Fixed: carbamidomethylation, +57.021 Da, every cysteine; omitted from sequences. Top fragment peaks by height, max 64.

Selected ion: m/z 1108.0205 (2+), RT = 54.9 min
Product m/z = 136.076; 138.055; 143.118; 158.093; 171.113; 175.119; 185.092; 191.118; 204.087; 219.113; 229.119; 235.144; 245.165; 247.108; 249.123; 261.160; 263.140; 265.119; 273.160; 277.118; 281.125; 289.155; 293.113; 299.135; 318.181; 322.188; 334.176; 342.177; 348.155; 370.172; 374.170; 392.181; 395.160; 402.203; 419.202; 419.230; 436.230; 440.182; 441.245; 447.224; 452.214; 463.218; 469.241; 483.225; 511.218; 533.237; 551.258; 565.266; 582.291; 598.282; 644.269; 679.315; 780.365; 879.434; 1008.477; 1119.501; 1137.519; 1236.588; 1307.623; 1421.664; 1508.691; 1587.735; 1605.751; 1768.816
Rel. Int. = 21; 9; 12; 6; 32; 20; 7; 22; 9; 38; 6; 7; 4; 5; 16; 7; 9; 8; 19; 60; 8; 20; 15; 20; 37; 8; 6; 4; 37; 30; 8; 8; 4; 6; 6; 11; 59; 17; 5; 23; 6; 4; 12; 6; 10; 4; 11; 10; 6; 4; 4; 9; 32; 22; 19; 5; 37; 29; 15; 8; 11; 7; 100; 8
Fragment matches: [(175.119, "y1"), (322.188, "y2"), (436.230, "y3"), (551.258, "y4"), (679.315, "y5"), (780.365, "y6"), (879.434, "y7"), (1008.477, "y8"), (1137.519, "y9"), (1236.588, "y10"), (1307.623, "y11"), (1421.664, "y12"), (1508.691, "y13"), (1605.751, "y14"), (1768.816, "y15"), (171.113, "b2"), (318.181, "b3"), (447.224, "b4"), (158.093, "y1-NH3"), (419.202, "y3-NH3"), (1119.501, "y9-H2O"), (1587.735, "y14-H2O"), (143.118, "a2"), (419.230, "a4"), (185.092, "internal PS"), (191.118, "internal AF-CO"), (219.113, "internal AF"), (229.119, "internal VE"), (249.123, "internal FE-CO"), (265.119, "internal EY-CO"), (277.118, "internal FE"), (281.125, "internal PSN-H2O"), (293.113, "internal EY"), (299.135, "internal PSN"), (348.155, "internal AFE"), (370.172, "internal PSNA"), (440.182, "internal FEY"), (469.241, "internal PSNAV"), (511.218, "internal AFEY"), (598.282, "internal PSNAVE"), (136.076, "Y immonium")]
Best hit: VAFEYPSNAVEEVTQDNFR
Estimated probability: 99%
Calculated monoisotopic mass: 2214.0229 Da; Precursor mass error: +1.6 ppm; Share of listed intensity explained: 83%; Cleavages seen: 17 of 18; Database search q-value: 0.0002; Source protein: Inter-alpha-trypsin inhibitor heavy chain 4 (ITIH4, A0A3Q2H3F6); Residues: 541-559; Precursor neutral mass: 2214.026 Da; Residues whose order the peaks leave open: V1-A2

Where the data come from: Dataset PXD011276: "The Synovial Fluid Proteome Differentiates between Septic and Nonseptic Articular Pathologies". The sample is from Equus caballus. Experimental condition: material: synovial fluid; health: healthy; collection: post mortem, abattoir; extract: ProteoMiner low-abundance protein enrichment, on-bead tryptic digest. enzyme=trypsin. MS used: Q Exactive.